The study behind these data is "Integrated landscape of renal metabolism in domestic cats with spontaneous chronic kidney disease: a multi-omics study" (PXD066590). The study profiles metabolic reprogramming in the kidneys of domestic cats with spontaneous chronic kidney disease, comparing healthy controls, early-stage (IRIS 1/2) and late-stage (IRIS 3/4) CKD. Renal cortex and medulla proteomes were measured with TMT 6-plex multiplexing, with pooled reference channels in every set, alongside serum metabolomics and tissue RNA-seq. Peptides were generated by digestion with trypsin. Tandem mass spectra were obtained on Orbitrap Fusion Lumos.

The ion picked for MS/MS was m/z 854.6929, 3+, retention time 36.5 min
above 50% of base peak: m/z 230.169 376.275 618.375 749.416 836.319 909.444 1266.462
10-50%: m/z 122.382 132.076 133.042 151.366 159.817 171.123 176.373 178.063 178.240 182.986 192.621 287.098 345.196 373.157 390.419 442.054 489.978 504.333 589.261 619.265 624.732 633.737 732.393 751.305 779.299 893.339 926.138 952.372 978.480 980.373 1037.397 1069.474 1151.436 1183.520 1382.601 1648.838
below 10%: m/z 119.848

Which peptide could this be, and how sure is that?
(tmt)-DGGC(cam)C(cam)GGSGNDLNC(cam)C(cam)MNQK(tmt) - 0.99

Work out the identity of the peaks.
imm(C(cam)) = 133.042, intact tag = 230.169, GND internal = 287.098, b1 = 345.196, y1 = 376.275, y2 = 504.333, y3 = 618.375, b4 = 619.265, y4-NH3 = 732.393, y4 = 749.416, a5 = 751.305, b5 = 779.299, b6 = 836.319, b7 = 893.339, y5 = 909.444, a8 = 952.372, b8 = 980.373, b9 = 1037.397, y6 = 1069.474, b10 = 1151.436, y7 = 1183.520, b11 = 1266.462

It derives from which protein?
Xanthine dehydrogenase/oxidase (XDH, Q9MYW6), residues 166 to 184.